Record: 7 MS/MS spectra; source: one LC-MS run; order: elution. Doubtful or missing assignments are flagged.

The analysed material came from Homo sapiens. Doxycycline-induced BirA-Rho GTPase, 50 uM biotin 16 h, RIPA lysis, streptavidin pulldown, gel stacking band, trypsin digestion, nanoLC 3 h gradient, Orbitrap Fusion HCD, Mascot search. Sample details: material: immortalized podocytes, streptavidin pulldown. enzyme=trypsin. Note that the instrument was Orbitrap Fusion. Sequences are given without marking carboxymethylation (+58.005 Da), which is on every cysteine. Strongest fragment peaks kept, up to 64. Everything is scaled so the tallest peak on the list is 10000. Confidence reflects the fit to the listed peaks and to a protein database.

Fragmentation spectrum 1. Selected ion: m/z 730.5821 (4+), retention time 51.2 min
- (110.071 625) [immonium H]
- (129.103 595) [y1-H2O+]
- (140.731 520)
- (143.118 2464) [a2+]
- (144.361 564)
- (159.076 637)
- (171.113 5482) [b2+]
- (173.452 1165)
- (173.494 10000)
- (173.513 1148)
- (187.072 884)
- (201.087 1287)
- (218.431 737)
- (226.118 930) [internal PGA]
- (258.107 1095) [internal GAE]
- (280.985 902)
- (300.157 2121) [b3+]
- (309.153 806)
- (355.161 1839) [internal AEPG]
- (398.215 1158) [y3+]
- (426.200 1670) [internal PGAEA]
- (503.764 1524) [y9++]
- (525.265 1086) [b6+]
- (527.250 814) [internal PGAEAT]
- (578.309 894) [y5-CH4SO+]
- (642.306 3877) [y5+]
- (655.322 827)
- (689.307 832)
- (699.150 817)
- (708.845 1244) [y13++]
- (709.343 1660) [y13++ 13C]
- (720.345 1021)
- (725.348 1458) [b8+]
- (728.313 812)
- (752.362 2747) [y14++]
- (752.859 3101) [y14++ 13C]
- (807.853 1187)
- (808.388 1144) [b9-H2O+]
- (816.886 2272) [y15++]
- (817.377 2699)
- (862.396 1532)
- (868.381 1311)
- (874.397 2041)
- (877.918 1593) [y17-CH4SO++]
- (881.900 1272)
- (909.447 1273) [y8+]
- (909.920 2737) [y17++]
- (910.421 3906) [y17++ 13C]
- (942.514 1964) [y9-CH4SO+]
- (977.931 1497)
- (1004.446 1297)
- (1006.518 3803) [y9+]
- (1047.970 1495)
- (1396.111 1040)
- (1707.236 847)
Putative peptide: VAEPGAEATSSTGEESGSEHPPAVPM(ox)HNK - 90%

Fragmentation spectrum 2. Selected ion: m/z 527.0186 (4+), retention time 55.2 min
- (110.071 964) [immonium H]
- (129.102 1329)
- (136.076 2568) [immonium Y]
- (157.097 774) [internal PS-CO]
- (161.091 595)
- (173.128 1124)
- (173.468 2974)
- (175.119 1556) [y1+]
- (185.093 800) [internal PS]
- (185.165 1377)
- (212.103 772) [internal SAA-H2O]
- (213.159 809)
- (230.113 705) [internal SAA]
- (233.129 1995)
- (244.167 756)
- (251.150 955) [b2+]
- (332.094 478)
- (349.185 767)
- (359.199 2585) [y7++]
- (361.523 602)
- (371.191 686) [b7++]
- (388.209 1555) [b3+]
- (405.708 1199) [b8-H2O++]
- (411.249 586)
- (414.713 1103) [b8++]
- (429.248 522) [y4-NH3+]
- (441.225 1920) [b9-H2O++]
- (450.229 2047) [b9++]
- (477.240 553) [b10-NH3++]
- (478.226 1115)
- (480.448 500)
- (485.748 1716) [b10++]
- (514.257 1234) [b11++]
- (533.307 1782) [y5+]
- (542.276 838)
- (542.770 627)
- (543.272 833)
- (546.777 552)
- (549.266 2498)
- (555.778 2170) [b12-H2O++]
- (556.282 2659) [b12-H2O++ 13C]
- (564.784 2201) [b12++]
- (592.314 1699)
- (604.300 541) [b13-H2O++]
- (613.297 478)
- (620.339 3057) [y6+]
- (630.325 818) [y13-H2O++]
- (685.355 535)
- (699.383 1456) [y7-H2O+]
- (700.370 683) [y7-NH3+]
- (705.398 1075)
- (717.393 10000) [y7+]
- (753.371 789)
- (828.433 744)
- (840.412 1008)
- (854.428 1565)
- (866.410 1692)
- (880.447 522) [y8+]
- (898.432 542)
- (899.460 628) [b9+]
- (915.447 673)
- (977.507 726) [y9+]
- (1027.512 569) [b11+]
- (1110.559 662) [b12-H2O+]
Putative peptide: LHHPAQGSAAGTPYPSSASLR - 99%

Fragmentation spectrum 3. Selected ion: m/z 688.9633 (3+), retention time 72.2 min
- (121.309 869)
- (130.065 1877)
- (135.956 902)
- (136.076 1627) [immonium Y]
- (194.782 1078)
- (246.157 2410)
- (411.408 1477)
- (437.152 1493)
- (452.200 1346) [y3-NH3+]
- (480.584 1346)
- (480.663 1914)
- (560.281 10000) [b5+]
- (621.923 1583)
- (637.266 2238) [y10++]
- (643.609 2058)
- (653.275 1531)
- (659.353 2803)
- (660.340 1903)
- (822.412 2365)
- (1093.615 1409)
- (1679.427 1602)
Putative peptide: MVLESTMVCVDNSEYMR - 60%

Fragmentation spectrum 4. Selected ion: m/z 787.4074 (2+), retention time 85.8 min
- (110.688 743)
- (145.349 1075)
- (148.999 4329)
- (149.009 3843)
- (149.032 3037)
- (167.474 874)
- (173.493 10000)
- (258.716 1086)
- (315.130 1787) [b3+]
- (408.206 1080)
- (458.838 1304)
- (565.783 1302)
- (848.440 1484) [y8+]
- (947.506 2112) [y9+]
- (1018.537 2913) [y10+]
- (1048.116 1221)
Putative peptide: EANIQAVDSEVGLTK - 90%

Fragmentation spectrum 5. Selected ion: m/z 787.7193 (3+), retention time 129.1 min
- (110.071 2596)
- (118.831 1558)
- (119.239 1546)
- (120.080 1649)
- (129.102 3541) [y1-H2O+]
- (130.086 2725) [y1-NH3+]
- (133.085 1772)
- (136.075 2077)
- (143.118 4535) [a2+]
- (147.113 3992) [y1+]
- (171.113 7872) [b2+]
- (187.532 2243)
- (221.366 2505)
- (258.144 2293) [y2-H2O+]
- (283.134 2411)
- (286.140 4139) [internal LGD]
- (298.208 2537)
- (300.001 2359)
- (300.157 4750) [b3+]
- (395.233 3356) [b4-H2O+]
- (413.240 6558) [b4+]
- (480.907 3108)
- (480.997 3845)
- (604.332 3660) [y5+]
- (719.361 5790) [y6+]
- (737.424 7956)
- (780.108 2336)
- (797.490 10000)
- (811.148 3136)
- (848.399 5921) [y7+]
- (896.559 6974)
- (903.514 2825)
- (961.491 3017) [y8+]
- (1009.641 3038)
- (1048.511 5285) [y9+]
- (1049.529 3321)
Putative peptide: AVELLGDIVQNCSLEDSQIEK - 90%

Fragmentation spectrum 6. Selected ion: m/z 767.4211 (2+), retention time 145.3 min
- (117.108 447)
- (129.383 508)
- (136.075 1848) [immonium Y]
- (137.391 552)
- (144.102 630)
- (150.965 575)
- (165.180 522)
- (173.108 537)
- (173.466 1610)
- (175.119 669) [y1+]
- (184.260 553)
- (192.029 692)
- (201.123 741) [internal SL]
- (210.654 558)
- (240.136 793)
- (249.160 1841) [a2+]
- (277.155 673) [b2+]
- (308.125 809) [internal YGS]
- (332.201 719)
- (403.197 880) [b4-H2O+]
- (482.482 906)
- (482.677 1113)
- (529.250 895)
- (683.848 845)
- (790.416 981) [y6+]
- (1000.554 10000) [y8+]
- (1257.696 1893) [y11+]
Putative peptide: LYGSLPLCVLLER - 90%

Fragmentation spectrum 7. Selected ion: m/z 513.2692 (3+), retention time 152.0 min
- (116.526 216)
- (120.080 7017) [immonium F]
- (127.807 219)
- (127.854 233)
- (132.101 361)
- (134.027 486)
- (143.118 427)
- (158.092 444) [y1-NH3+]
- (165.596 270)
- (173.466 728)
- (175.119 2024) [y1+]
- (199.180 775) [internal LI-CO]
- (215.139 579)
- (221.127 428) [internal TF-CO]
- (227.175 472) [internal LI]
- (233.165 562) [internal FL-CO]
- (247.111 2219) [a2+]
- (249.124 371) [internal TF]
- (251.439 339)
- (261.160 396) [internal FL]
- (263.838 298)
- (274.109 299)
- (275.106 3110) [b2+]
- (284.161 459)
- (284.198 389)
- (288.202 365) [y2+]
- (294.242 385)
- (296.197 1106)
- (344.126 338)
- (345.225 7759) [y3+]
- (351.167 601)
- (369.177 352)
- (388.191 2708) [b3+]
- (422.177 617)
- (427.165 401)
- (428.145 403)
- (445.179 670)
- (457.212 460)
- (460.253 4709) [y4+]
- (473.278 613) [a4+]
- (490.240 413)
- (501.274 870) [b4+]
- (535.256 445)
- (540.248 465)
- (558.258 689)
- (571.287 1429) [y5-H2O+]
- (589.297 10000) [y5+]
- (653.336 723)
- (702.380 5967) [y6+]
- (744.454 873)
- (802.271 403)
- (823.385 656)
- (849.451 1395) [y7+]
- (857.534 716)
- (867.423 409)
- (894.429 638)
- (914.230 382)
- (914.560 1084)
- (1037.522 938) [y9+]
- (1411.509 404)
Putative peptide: LCLISTFLEDGIR - 99%